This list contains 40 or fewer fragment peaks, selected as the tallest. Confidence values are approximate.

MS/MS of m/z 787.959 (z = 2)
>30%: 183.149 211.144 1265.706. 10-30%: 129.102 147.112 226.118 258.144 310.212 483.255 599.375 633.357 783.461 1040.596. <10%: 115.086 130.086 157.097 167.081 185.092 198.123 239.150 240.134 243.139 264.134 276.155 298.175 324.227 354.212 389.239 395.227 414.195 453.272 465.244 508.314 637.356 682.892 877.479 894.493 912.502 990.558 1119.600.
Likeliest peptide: PIVPQKEPSPLLEK (prob. 99%)
Modifications: none; Chemical formula: C73H123N17O21; Calculated monoisotopic mass: 1573.9079 Da; Explained intensity: 91%; Protein: Protein polybromo-1 (PBRM1, Q86U86); Observed mass: 1573.903 Da; Order not shown by the fragments: P1-I2, P4-Q5, P8-S9, P10-L11
Marked peaks:
mz,ion
211.144,b2
183.149,a2
1265.706,y11
783.461,y7
633.357,y11^2
226.118,int. PQ
310.212,b3
129.102,y1-H2O
599.375,y5
147.112,y1
258.144,y2-H2O
483.255,int. PQKE
1040.596,y9
276.155,y2
130.086,y1-NH3
354.212,int. PQK
389.239,y3
912.502,y8
682.892,y12^2
198.123,int. PQ-CO
453.272,int. PLLE
894.493,y8-H2O
395.227,int. PSPL
324.227,int. PLL
185.092,int. PS
637.356,int. PSPLLE
167.081,int. PS-H2O
157.097,int. PS-CO
508.314,int. PSPLL
298.175,int. SPL

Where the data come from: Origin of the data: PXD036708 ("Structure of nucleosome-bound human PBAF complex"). This one is from Homo sapiens. Recorded for this sample: strain: Expi293F; material: purified recombinant PBAF complex bound to acetylated nucleosome; treatment: DSS cross-linking with ADP-BeF3. Protease used: trypsin. The peptide ions were fragmented by HCD; the mass spectrometer was Q Exactive.